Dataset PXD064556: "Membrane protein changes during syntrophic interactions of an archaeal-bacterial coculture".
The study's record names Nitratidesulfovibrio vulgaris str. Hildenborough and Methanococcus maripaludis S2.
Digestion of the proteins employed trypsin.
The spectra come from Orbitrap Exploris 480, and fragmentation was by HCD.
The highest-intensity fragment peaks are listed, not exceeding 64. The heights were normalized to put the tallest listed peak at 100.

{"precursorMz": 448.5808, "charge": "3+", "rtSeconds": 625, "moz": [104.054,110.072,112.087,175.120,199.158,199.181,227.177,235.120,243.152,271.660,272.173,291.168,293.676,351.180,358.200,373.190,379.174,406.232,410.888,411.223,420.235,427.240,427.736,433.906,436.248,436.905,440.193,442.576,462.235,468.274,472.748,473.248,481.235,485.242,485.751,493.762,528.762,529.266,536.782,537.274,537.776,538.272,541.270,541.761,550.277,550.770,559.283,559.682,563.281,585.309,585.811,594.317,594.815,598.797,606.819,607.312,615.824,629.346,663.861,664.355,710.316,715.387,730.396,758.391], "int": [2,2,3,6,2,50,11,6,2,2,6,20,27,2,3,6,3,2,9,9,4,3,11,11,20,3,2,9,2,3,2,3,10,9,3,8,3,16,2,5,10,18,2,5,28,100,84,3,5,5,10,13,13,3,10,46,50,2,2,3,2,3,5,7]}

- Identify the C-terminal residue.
  Arginine, written R.

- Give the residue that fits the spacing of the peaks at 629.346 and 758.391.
  The residue matching the gap of 129.045 is glutamate (E), residue mass 129.043.

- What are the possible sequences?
  LIMDRETGRPR
Confidence: 99%
Could also be: n/a

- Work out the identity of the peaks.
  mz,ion
104.054,imm. M
112.087,imm. R-NH3
175.120,y1+
199.181,a2+
227.177,b2+
243.152,y4++
272.173,y2+
293.676,y5++
358.200,y6++
373.190,y9+++
410.888,y10+++
411.223,y10+++ isotope
427.240,y7-H2O++
427.736,y7-NH3++
436.248,y7++
442.576,parent-H2O+++
468.274,y4-NH3+
473.248,b4+
493.762,y8++
536.782,b9++
550.277,y9-H2O++
550.770,y9-NH3++
559.283,y9++
585.309,b10++
606.819,y10-H2O++
607.312,y10-NH3++
615.824,y10++
629.346,b5+
715.387,y6+
730.396,a6+
758.391,b6+